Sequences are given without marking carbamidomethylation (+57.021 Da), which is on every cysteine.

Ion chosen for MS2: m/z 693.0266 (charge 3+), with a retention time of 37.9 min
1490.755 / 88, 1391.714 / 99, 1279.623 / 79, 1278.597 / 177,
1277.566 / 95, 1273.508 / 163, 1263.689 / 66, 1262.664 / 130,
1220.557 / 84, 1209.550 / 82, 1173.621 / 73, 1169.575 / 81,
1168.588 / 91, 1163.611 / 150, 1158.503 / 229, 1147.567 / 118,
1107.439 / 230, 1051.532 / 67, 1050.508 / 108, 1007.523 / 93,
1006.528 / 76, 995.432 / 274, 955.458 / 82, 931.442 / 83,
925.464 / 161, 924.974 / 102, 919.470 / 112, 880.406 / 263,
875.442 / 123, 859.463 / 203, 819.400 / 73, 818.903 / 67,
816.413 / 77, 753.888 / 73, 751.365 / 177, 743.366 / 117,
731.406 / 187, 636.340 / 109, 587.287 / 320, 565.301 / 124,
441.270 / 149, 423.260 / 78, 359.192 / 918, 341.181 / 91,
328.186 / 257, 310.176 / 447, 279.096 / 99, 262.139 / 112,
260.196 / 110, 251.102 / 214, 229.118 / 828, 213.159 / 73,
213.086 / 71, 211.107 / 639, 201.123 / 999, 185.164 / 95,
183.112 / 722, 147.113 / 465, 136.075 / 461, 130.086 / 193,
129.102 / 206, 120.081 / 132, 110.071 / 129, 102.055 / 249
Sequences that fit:
1. [+42.0106]-SVVLMSHLGRPDGVPMPDK, probability 99%
Modifications: acetylation on the N-terminus
Calculated monoisotopic mass: 2076.0496 Da
Intensity explained: 56%
Cleavages seen: 11 of 18
From protein: Phosphoglycerate kinase 1 (PGK1, P00558)
Protein's organism: Homo sapiens
Measured neutral mass: 2076.058 Da
Ions assigned:
* 147.11 = y1
* 262.14 = y2
* 359.19 = y3
* 587.29 = y5
* 743.37 = y7
* 955.46 = y9
* 1168.59 = y11
* 818.90 = y15^2+
* 875.44 = y16^2+
* 924.97 = y17^2+
* 229.12 = b2
* 328.19 = b3
* 441.27 = b4
* 1391.71 = b13
* 1490.76 = b14
* 129.10 = y1-18
* 130.09 = y1-17
* 341.18 = y3-18
* 211.11 = b2-18
* 310.18 = b3-18
* 423.26 = b4-18
* 102.06 = a1
* 201.12 = a2
* 185.16 = int. VL-28
* 213.09 = int. PD
* 213.16 = int. VL
* 110.07 = imm H
* 819.40 = y15^2+ isotope

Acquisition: The sample material stems from Homo sapiens. The enzyme used for digestion was trypsin. Frag. method: HCD.